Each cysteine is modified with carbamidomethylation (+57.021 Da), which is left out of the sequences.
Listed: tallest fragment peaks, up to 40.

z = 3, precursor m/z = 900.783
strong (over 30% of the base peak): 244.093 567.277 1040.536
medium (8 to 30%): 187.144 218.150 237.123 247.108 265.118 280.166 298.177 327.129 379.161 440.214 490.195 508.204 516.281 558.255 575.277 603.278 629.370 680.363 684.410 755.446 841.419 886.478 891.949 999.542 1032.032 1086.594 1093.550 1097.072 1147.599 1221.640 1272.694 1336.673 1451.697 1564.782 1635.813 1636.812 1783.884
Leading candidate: GGEYTIPSIFAIDDKGNELIGYEAK [99%]
Modified residues: none
Chemical formula: C122H186N28O41
Calculated mass: 2699.3330 Da
Bond coverage: 14 of 24
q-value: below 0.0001
Peak identities: 218.15: y2+, 237.12: int(YT-CO), 244.09: b3+, 247.11: int(YT-H2O), 265.12: int(YT), 280.17: int(IPS-H2O), 298.18: int(IPS), 490.20: b5-H2O+, 508.20: b5+, 516.28: int(PSIFA), 567.28: y5+, 603.28: b6-H2O+, 680.36: y6+, 891.95: y16++, 1040.54: y19++, 1093.55: y10+, 1097.07: y20++, 1147.60: y21++, 1221.64: y11+, 1336.67: y12+, 1451.70: y13+, 1564.78: y14+, 1635.81: y15+, 1636.81: y15+ iso1

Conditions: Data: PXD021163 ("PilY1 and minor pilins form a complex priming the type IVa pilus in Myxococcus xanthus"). The sample derives from Myxococcus xanthus DK 1622. Proteins were digested with trypsin. These spectra were measured on Q Exactive.